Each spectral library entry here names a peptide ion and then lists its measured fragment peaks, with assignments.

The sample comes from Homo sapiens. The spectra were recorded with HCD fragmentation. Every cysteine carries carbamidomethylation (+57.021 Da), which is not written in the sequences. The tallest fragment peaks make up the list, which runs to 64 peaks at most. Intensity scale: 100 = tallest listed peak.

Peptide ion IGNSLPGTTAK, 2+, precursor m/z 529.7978
574.322 : 100.0 y6
945.505 : 30.5 y10
129.103 : 15.8 y1-H2O
147.114 : 15.5 y1
171.114 : 13.9 b2
687.407 : 12.1 y7
774.440 : 11.4 y8
260.198 : 11.3
354.179 : 10.5 b4-H2O
888.483 : 9.3 y9
130.087 : 8.8 y1-NH3
734.312 : 8.8
497.255 : 8.7
440.251 : 8.7
372.190 : 8.3 b4
327.168 : 7.8
556.312 : 7.0 y6-H2O
928.481 : 6.6 y10-NH3
241.094 : 6.5 int(GNS-H2O)
285.157 : 6.3 b3
110.072 : 6.2
798.309 : 5.9
202.083 : 5.3 int(NS)
428.216 : 4.9 int(PGTTA)
120.082 : 4.8
259.105 : 4.8 int(GNS)
733.310 : 4.7
477.269 : 4.7 y5
410.205 : 4.7
270.110 : 4.6
143.119 : 4.5 a2
319.199 : 4.3 y3
457.279 : 4.2
193.050 : 4.1
136.076 : 3.6
353.220 : 3.6
200.141 : 3.5 y2-H2O
446.226 : 3.4
355.161 : 3.4 b4-NH3
175.120 : 3.0
339.168 : 3.0
201.124 : 2.9 y2-NH3
287.665 : 2.9 y6++
420.248 : 2.8 y4
256.130 : 2.8 int(PGT)
344.193 : 2.8 a4
309.157 : 2.7
422.242 : 2.7
315.167 : 2.7 int(NSL)
355.201 : 2.6 int(SLPG)
102.056 : 2.6
218.151 : 2.5 y2
927.495 : 2.5 y10-H2O
297.157 : 2.5 int(NSL-H2O)
174.088 : 2.4 int(NS-CO)
326.184 : 2.3
383.195 : 2.3
172.073 : 2.3 int(GN)
357.178 : 2.2 int(PGTT)
439.269 : 2.2
467.264 : 2.0 b5-H2O
239.176 : 1.9
173.129 : 1.9
296.199 : 1.9
Confidence: 99%

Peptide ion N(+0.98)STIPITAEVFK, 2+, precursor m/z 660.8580
904.514 : 100.0 y8
286.104 : 76.2 b3-H2O
268.093 : 37.0
399.188 : 22.2 b4-H2O
304.114 : 20.3 b3
512.272 : 14.7 int(PITAE)
611.341 : 13.5 int(PITAEV)
452.761 : 11.2 y8++
694.377 : 9.3 y6
353.182 : 9.2
183.150 : 7.4 int(IP-CO)
187.144 : 7.1 int(TI-CO)
371.193 : 7.1
389.204 : 7.0 a4
593.330 : 5.6 y5
294.181 : 5.4 y2
381.177 : 4.7
312.192 : 4.4 int(TIP)
211.144 : 4.4 int(IP)
393.249 : 4.3 y3
758.408 : 3.9
401.203 : 3.5 int(TAEV)
258.109 : 3.4
417.198 : 3.4 b4
157.061 : 3.3
522.292 : 3.0 y4
229.118 : 2.9 int(EV)
383.231 : 2.8 int(PITA)
807.460 : 2.8 y7
240.098 : 2.7
302.135 : 2.6 int(TAE)
147.113 : 2.5 y1
203.067 : 2.4 b2
1017.593 : 2.3 y9
215.139 : 2.3 int(TI)
185.056 : 2.3 b2-H2O
197.129 : 2.2 int(TI-H2O)
250.082 : 2.2
242.077 : 2.2
153.066 : 2.2
494.260 : 2.1
241.082 : 2.0
583.346 : 2.0
175.071 : 1.9 a2
169.134 : 1.8
484.279 : 1.7
335.171 : 1.5
129.102 : 1.4 y1-H2O
886.498 : 1.4 y8-H2O
260.089 : 1.4
171.076 : 1.4
443.756 : 1.4 y8-H2O++
365.220 : 1.3
730.411 : 1.3
173.092 : 1.3 int(TA)
345.179 : 1.2
719.354 : 1.2
336.155 : 1.2
130.086 : 1.1 y1-NH3
751.363 : 1.0
Confidence: 99%

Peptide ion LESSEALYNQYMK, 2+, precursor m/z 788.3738
215.140 : 100.0 a2
243.135 : 76.9 b2
846.386 : 74.7 y6
1030.512 : 38.2 y8
441.218 : 37.4 y3
959.463 : 35.1 y7
683.322 : 32.6 y5
406.174 : 25.5 int(YNQ)
1333.613 : 25.3 y11
286.104 : 19.7 int(ESS-H2O)
217.083 : 19.2 int(ES)
129.103 : 18.0 y1-H2O
147.113 : 17.2 y1
136.076 : 17.2 immonium Y
243.111 : 13.9 int(NQ)
130.087 : 10.3 y1-NH3
330.167 : 10.2 b3
357.141 : 10.2
312.157 : 9.5 b3-H2O
288.120 : 8.8 int(SEA)
294.953 : 8.4
199.072 : 8.2 int(ES-H2O)
197.130 : 8.2
270.109 : 8.2 int(SEA-H2O)
707.318 : 7.9
278.154 : 6.8 y2
157.061 : 6.6 int(SS-H2O)
486.184 : 6.5
708.332 : 6.4
268.095 : 6.3
304.116 : 6.2 int(ESS)
510.223 : 6.2
367.559 : 6.0
569.273 : 5.9 y4
930.847 : 5.7
375.152 : 5.5 int(SSEA)
550.079 : 4.9
175.072 : 4.9 int(SS)
505.022 : 4.7
201.087 : 4.6 int(EA)
315.592 : 4.4
285.144 : 4.4
152.108 : 4.1
206.511 : 4.0
264.507 : 3.7
222.617 : 3.6
Confidence: 99%